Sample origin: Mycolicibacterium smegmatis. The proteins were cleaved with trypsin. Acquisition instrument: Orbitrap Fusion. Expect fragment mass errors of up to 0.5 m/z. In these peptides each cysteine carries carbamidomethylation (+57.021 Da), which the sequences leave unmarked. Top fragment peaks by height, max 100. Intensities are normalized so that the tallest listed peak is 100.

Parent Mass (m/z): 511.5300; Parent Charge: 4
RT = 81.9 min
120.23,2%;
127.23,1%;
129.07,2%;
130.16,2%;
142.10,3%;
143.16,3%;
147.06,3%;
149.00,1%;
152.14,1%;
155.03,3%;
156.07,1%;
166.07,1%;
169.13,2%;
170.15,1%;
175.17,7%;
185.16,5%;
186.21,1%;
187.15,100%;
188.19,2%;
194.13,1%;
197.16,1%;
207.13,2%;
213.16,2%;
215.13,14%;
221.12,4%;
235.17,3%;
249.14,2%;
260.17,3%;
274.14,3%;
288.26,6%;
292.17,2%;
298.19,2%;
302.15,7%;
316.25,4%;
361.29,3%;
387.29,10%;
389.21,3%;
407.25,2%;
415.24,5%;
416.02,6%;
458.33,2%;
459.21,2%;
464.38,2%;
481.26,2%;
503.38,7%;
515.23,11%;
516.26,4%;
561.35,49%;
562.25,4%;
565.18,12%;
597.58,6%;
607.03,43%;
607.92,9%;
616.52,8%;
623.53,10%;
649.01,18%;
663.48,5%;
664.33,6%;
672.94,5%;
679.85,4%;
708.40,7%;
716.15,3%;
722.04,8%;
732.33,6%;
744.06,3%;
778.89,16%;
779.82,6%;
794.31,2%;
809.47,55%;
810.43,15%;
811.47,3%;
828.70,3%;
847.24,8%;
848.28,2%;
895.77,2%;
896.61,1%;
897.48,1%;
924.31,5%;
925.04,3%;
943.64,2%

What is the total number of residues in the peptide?
Residue count: 19.

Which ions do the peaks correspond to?
175.17: y1 +R, 288.26: y2 +L, 387.29: y3 +V, 458.33: y4 +A, 515.23: y5 +G, 607.03: y11^2, 722.04: y13^2 +DD, 778.89: y14^2 +L, 847.24: y15^2 +H, 565.18: y15^3, 649.01: y18^3 +PGP, 672.94: b12^2, 169.13: a2, 516.26: y5 iso1

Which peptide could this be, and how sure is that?
VPGPHLDDLRDELAGAVLR (0.99)